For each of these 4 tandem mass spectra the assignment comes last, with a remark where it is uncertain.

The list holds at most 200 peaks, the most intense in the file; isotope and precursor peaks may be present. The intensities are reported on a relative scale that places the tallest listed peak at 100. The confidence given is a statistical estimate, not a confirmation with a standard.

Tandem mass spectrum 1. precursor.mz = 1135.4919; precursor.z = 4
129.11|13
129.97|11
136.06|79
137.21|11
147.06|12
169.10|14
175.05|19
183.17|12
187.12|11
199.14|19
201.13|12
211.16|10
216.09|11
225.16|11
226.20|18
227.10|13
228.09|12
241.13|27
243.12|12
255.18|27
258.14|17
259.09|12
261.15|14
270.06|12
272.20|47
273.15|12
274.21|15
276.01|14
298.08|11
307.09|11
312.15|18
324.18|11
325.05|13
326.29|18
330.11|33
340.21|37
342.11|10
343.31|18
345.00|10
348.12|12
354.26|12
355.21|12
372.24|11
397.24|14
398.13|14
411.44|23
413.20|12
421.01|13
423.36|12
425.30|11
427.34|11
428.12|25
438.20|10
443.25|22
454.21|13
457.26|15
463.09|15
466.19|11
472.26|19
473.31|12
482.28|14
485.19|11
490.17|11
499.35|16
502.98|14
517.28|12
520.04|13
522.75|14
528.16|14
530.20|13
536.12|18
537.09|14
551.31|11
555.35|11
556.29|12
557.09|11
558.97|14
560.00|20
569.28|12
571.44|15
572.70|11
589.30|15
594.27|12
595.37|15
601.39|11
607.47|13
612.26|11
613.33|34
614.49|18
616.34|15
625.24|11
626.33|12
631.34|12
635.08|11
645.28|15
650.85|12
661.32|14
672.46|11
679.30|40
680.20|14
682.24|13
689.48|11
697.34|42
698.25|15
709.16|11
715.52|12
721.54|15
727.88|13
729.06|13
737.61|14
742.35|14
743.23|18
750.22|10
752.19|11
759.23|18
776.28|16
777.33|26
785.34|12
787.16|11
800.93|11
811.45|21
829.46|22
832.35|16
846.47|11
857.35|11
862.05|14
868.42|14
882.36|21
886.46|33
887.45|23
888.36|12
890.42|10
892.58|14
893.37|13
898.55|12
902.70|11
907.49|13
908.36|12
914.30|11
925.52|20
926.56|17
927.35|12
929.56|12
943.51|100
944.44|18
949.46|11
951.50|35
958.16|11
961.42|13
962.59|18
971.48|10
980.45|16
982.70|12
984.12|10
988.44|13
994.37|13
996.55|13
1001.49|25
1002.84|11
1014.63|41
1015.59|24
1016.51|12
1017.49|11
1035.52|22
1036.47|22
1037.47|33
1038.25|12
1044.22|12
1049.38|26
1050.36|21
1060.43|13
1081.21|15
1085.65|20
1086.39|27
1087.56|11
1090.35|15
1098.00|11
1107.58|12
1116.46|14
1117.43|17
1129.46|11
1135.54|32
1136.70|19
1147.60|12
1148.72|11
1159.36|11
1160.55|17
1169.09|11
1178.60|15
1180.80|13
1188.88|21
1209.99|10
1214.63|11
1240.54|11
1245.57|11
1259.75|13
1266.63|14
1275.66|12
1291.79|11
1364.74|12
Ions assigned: y2 +PR at 272.20; y3 +A at 343.31; y5 +GV at 499.35; y6 +G at 556.29; y7 +G at 613.33; y8 +E at 742.35; y9 +S at 829.46; y10 +G at 886.46; y11 +G at 943.51; y12 +A at 1014.63; y13 +A at 1085.65; y14 +E at 1214.63; b2 +HS at 225.16; b5 +QDT at 569.28; b6 +Q at 697.34; b8 +PL at 907.49; b10 +EA at 1107.58; b11 +A at 1178.60; b5-H2O at 551.31; b6-H2O at 679.30; b11-H2O at 1160.55; y7 isotope at 614.49; b6-H2O isotope at 680.20; b6 isotope at 698.25; y10 isotope at 887.45; y11 isotope at 944.44; y12 isotope at 1015.59
Plausible peptides:
* HSQDTQPLEAALGS[Phospho]GGVT[Phospho]PERPPS[Phospho]ATIEEEEAAGGSEGGGVAPR (35%)
* HSQDTQPLEAALGS[Phospho]GGVT[Phospho]PERPPSAT[Phospho]IEEEEAAGGSEGGGVAPR (25%)
* HSQDTQPLEAALGSGGVT[Phospho]PERPPS[Phospho]AT[Phospho]IEEEEAAGGSEGGGVAPR (10%)
* HSQDTQPLEAALGS[Phospho]GGVTPERPPS[Phospho]AT[Phospho]IEEEEAAGGSEGGGVAPR (5%)
* something else (25%)
Same sequence; the site is what is uncertain.

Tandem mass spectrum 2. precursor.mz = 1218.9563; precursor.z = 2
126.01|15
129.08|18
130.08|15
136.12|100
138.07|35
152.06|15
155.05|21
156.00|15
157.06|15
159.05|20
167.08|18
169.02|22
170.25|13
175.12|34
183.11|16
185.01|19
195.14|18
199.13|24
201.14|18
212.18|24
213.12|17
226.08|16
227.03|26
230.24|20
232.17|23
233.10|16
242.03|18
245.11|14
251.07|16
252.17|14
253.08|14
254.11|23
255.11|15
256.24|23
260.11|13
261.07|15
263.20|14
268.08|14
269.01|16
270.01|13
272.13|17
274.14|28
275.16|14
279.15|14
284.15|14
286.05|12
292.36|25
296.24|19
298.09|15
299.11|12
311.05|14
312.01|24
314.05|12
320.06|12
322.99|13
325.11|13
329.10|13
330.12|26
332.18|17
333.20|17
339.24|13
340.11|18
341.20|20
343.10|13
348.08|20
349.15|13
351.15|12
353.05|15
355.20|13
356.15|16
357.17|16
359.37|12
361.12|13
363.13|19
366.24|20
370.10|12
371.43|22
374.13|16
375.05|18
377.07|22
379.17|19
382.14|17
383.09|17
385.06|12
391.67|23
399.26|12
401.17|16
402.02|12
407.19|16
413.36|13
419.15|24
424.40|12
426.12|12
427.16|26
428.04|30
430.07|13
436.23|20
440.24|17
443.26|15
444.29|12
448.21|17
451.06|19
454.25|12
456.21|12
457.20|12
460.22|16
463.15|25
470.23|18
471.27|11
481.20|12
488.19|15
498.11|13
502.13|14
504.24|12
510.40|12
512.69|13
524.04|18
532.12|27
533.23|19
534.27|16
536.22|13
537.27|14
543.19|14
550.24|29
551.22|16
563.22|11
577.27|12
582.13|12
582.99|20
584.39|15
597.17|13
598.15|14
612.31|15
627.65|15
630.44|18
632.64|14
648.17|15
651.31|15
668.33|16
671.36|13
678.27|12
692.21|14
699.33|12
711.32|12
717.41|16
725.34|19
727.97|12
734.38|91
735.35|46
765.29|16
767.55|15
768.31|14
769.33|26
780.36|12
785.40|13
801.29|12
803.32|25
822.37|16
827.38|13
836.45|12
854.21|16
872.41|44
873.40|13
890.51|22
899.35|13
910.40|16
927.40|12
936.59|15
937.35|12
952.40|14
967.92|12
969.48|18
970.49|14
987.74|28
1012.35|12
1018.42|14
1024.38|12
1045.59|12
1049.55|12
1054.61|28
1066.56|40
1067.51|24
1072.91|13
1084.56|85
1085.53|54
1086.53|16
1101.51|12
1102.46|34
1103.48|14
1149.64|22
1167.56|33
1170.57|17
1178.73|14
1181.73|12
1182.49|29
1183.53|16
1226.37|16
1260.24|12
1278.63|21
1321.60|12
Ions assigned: y1 +R at 175.12; y4 +SNS at 463.15; y5 +S at 550.24; y7 +PS at 734.38; y11 at 1182.49; b3 +GSD at 260.11; y11-H3PO4 at 1084.56; b6-H2O at 678.27; b7-H2O at 765.29; a3 at 232.17; a6 at 668.33; immonium Y at 136.12; immonium W at 159.05; y7 isotope at 735.35; y11 isotope at 1183.53
Plausible peptides:
* GSDYSWSYQT[Phospho]PPSS[Phospho]PSSSNSR (65%)
* GSDYSWS[Phospho]YQTPPSS[Phospho]PSSSNSR (10%)
* GSDYS[Phospho]WSYQTPPSS[Phospho]PSSSNSR (5%)
* something else (20%)
Same sequence; the site is what is uncertain.

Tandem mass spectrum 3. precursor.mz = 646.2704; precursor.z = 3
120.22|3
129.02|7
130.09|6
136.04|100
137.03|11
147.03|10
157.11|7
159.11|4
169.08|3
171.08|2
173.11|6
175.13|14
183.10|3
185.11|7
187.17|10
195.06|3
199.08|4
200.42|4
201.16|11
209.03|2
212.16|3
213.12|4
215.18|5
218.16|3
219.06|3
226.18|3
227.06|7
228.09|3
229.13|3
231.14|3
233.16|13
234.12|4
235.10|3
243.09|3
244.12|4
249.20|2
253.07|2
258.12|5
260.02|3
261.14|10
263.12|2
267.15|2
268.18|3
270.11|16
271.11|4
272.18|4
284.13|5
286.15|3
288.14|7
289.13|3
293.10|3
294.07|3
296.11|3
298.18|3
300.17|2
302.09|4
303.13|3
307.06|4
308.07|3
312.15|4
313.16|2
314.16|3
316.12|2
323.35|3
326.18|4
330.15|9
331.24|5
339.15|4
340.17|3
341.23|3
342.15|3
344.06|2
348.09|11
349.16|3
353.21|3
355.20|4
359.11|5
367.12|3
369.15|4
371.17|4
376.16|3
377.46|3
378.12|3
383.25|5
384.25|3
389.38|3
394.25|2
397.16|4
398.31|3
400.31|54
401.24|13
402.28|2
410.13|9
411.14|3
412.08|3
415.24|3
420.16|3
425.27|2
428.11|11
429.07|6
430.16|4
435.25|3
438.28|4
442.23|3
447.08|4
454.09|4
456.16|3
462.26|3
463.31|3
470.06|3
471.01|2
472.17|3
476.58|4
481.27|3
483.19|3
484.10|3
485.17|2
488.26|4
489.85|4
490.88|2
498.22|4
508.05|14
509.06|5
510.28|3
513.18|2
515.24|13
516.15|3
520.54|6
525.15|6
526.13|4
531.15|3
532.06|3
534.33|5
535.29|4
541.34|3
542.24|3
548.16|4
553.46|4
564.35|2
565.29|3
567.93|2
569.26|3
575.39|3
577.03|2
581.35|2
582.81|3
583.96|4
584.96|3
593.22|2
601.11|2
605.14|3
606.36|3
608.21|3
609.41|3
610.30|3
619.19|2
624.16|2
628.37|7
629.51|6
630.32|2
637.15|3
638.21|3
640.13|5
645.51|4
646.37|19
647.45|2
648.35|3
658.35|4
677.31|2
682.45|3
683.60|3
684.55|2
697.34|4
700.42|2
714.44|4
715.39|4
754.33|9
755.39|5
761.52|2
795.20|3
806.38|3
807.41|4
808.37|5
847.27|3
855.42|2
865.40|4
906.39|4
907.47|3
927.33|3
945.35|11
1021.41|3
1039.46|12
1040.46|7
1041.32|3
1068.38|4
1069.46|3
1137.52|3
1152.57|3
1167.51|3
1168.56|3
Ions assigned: y3 +PQR at 400.31; y4 +D at 515.24; y5 +L at 628.37; b3 +SSL at 288.14; b5 +AE at 488.26; y8-H3PO4^2+ at 428.11; b3-H2O at 270.11; a2 at 147.03; y1 or b2 at 175.13; a7 or y7-H2O at 754.33; y3 isotope at 401.24; y4 isotope at 516.15
Plausible peptides:
* SSLAET[Phospho]LDST[Phospho]GSLDPQR (30%)
* SSLAET[Phospho]LDS[Phospho]TGSLDPQR (25%)
* SSLAET[Phospho]LDSTGS[Phospho]LDPQR (25%)
* SSLAETLDS[Phospho]TGS[Phospho]LDPQR (5%)
Same sequence; the site is what is uncertain.

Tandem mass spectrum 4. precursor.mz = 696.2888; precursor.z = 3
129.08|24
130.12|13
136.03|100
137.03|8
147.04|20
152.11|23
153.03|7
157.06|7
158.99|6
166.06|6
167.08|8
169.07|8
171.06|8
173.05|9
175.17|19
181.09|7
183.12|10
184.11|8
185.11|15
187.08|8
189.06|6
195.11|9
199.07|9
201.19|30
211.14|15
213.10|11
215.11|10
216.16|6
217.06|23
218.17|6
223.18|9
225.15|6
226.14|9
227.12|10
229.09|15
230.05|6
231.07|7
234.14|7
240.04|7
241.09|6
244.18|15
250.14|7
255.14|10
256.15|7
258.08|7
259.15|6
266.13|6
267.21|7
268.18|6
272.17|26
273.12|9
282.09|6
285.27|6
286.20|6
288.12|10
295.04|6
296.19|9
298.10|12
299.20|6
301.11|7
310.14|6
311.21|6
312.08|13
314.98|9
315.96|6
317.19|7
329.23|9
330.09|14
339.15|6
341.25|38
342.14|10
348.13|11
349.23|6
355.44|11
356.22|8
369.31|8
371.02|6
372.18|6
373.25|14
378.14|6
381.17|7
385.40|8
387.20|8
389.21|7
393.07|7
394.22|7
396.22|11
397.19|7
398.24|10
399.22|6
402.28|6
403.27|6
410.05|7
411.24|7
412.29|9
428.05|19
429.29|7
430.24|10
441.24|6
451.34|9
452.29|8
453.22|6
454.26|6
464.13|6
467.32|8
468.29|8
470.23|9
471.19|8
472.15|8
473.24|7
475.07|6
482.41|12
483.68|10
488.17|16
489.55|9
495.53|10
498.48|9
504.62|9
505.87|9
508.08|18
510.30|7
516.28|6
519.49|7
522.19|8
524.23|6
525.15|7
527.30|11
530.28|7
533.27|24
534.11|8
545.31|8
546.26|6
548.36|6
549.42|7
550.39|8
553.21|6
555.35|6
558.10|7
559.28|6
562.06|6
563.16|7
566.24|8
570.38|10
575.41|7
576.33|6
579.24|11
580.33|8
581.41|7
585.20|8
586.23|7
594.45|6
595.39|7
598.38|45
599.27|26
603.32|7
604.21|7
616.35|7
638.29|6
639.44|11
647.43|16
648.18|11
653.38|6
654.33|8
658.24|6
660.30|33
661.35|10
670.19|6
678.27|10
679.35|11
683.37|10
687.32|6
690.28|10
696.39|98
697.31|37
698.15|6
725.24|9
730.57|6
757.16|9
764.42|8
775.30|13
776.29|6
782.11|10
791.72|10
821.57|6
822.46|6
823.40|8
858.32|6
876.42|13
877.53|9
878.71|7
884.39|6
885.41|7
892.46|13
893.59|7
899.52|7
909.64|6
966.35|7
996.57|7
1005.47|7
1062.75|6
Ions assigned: no ion series assigned
Plausible peptides: not identified

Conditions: organism=Mus musculus. For these measurements the instrument was Orbitrap Fusion Lumos. Fragment tolerance: 0.5 m/z.